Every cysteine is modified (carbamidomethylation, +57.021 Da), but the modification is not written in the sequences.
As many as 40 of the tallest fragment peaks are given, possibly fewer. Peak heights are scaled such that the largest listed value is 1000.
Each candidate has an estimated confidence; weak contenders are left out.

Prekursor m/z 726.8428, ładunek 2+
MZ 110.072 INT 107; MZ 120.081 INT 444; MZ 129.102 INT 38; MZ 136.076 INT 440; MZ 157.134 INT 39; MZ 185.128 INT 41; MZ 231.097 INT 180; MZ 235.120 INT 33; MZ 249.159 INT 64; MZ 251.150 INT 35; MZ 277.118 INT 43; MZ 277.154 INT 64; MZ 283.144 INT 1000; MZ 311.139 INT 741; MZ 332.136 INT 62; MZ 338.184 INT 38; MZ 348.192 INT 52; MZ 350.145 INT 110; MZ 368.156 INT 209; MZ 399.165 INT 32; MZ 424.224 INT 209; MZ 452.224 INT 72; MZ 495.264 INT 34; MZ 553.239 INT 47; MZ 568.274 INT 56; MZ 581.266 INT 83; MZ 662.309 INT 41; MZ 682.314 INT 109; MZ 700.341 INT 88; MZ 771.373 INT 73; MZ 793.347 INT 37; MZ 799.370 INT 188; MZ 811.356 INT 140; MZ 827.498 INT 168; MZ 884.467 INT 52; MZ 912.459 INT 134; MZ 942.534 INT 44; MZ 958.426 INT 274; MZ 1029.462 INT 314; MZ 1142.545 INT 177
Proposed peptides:
1) FYLAFENSLHPD (confidence 99%)
Mods: none
Elemental formula: C69H93N15O20
Bonds covered: 8 of 11
Observed mass: 1451.671 Da
Peak annotations:
* 231.097 = y2
* 368.156 = y3
* 568.274 = y5
* 682.314 = y6
* 811.356 = y7
* 958.426 = y8
* 1029.462 = y9
* 1142.545 = y10
* 311.139 = b2
* 424.224 = b3
* 495.264 = b4
* 771.373 = b6
* 350.145 = y3-H2O
* 793.347 = y7-H2O
* 283.144 = a2
* 157.134 = internal LA-CO
* 185.128 = internal LA
* 235.120 = internal HP
* 249.159 = internal YL-CO
* 251.150 = internal LH
* 277.118 = internal FE
* 277.154 = internal YL
* 338.184 = internal SLH
* 348.192 = internal YLA
* 452.224 = internal NSLH
* 110.072 = Imm-H
* 120.081 = Imm-F
* 136.076 = Imm-Y

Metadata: Taxonomy: Homo sapiens. Fragmentation = HCD.